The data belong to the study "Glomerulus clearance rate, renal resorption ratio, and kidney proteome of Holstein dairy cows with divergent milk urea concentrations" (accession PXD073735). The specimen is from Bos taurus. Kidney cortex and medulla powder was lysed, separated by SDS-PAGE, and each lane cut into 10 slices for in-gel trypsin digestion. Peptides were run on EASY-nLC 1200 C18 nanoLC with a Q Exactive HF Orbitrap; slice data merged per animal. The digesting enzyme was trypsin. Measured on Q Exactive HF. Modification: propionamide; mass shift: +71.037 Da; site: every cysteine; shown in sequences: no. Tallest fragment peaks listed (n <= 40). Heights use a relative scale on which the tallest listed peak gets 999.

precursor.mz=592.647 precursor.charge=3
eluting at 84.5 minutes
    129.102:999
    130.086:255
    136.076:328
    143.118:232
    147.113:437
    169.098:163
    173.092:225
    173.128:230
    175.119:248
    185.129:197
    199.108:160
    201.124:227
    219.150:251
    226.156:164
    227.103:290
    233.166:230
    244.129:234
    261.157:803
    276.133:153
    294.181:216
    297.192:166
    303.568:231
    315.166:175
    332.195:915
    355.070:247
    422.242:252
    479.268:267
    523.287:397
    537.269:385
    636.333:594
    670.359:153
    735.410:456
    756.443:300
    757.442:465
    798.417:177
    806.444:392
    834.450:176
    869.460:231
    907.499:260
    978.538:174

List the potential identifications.
KPAPEFQATAVVDGAFK
Confidence in the match: confident

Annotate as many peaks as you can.
y(1)-18 = 129.102, y(1)-17 = 130.086, y(1) = 147.113, b(2) = 226.156, int(ATA) = 244.129, int(GAF) = 276.133, y(2) = 294.181, b(3) = 297.192, y(4) = 422.242, b(5) = 523.287, y(5) = 537.269, y(6) = 636.333, b(6) = 670.359, y(7) = 735.410, b(7) = 798.417, y(8) = 806.444, b(8) = 869.460, y(9) = 907.499, y(10) = 978.538